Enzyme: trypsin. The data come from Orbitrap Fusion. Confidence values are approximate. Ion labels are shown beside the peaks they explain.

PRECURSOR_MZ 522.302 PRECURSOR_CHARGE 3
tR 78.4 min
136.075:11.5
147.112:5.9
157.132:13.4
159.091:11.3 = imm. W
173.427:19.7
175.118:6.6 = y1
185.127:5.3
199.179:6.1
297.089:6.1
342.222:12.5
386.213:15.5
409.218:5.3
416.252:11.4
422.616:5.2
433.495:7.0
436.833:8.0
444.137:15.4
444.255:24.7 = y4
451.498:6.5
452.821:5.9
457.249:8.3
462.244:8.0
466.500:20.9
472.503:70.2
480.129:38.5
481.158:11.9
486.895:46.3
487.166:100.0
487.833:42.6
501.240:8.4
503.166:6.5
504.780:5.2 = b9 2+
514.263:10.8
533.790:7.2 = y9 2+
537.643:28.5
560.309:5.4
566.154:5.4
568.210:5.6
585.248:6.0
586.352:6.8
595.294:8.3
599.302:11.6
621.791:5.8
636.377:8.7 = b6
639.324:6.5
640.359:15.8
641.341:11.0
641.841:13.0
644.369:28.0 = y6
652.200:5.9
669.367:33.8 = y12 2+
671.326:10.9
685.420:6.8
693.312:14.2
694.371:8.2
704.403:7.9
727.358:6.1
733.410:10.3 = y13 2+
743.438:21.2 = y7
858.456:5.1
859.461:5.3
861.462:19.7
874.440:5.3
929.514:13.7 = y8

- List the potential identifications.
  VKGTIHWVSIPTAR
Confidence in the match: confident, 99%

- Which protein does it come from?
  Glutamine--tRNA ligase (WMQ36_22575, A0ABV1DF02, Enterocloster hominis), residues 463 to 476.